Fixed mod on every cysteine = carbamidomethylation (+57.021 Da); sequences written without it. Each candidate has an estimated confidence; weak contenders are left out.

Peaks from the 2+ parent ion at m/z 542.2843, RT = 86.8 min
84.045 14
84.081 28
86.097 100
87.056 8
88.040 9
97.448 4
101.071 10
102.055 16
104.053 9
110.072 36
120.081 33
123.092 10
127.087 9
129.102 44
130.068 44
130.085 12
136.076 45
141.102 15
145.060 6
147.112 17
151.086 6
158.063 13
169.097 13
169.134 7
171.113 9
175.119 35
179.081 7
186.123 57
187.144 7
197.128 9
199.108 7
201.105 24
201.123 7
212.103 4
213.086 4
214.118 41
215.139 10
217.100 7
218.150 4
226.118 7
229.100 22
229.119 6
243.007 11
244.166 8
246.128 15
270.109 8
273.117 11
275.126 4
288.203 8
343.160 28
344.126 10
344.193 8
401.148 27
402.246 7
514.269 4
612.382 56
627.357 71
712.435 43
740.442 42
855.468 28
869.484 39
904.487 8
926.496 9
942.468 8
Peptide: (+26.02)-MADGAPLAGVR (very likely)
Mods: an acetaldehyde adduct on the N-terminus
Theoretical neutral mass: 1082.5543 Da
Precursor mass error: -0.2 ppm
Explained intensity: 36%
Backbone bonds with an ion: 7 of 10
Taxon: Mus musculus
Order not shown by the fragments: P6-L7, A8-V10
Identified fragments: {"imm. L/I": 86.097, "imm. D": 88.040, "imm. M": 104.053, "a1+": 130.068, "b1+": 158.063, "y1+": 175.119, "a2+": 201.105, "int GAP": 226.118, "b2+": 229.100, "b3+": 344.126, "b4+": 401.148, "y4+": 402.246, "y6+": 612.382, "y8+": 740.442, "y9+": 855.468, "y10+": 926.496}

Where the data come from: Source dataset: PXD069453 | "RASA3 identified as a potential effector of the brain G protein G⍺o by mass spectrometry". The material is from Mus musculus. The sample: material: whole brain lysate immunoprecipitate; treatment: anti-Gαo IP, GDP; dose: 100 µM nucleotide; extract: gel plug in-gel tryptic digest. Protease for the digest: trypsin. Instrument of acquisition: Q Exactive Plus.